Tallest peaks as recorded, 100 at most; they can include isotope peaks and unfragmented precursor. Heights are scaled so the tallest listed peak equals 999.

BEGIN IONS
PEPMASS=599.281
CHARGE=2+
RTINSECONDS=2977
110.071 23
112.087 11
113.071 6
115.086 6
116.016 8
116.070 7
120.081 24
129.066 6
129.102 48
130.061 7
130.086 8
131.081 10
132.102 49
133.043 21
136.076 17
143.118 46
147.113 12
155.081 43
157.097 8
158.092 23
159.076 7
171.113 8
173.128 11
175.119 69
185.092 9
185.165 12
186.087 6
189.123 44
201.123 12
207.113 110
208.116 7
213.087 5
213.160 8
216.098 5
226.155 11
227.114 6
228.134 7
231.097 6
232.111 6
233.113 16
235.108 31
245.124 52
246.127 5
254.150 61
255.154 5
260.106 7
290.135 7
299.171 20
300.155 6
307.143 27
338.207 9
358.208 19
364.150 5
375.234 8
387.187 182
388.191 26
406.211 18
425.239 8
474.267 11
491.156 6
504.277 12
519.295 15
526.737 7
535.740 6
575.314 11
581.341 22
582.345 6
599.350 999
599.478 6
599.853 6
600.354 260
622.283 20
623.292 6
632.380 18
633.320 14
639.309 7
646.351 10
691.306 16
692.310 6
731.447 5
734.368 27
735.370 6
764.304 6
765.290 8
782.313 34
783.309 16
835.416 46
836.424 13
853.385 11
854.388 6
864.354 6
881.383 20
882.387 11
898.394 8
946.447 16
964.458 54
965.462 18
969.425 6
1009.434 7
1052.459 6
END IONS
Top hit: KYNTDC[Carbamidomethyl]VQGL
Assignment confidence: 0.90
Not ruled out: none in contention
Mods: carbamidomethylation on C6
Chemical formula: C50H80N14O18S
Monoisotopic mass: 1196.5496 Da
Explained intensity: 12%
Protein: Sodium/potassium-transporting ATPase alpha-3 chain (atp1A3, Q8HYW6)
Location: 43-52
Organism: Bos taurus
Order not fixed by the main ion series: K1-N3
Ion assignments: y1 132.102, y2 189.123, y6 691.306, b3 406.211, b5 622.283, b6 782.313, b7 881.383, b8 1009.434, y2-H2O 171.113, y3-H2O 299.171, y3-NH3 300.155, b6-H2O 764.304, b6-NH3 765.290, b7-NH3 864.354, a7 853.385, C(cam) immonium 133.043, Y immonium 136.076, b5 iso1 623.292, y6 iso1 692.310, b6 iso1 783.309, a7 iso1 854.388, b7 iso1 882.387

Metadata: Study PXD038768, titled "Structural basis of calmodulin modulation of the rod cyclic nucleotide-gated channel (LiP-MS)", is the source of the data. Species of origin: Bos taurus. For digestion, trypsin was used. Acquired on Orbitrap Exploris 480 with HCD.